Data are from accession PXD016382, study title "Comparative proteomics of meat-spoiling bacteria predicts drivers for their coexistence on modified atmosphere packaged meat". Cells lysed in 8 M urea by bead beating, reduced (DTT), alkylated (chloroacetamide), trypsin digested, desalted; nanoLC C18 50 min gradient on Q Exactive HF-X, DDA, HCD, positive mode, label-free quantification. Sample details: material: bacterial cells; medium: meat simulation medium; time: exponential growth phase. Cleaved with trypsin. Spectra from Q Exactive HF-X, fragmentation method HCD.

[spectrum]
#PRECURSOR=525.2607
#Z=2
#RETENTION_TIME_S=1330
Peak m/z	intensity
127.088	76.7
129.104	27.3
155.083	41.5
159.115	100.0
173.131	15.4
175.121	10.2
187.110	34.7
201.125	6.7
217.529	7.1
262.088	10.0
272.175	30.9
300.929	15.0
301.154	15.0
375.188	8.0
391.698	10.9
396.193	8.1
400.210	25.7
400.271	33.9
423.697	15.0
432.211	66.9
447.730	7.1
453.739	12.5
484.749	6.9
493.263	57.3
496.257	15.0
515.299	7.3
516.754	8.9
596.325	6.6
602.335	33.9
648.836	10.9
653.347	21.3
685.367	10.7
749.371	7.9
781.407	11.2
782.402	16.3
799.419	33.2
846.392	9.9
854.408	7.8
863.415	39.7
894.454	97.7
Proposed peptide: SVNM(ox)SDKPR (0.99)
Modified residues: oxidation on M4; Molecular formula: C41H72N14O16S; Calculated monoisotopic mass: 1048.4971 Da; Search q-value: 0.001; Measured neutral mass: 1048.507 Da; Specificity: one end was not made by the enzyme; Residues the ladder does not order: S1-V2
Marked peaks: 175.121 is y1, 272.175 is y2, 400.271 is y3, 515.299 is y4, 602.335 is y5, 749.371 is y6, 375.188 is y6^2+, 863.415 is y7, 432.211 is y7^2+, 187.110 is b2, 301.154 is b3, 685.367 is y6-CH4SO, 799.419 is y7-CH4SO, 846.392 is y7-NH3, 400.210 is y7-CH4SO^2+, 423.697 is y7-NH3^2+, 159.115 is a2, 493.263 is precursor-CH4SO^2+, 516.754 is precursor-NH3^2+, 262.088 is int NM(ox)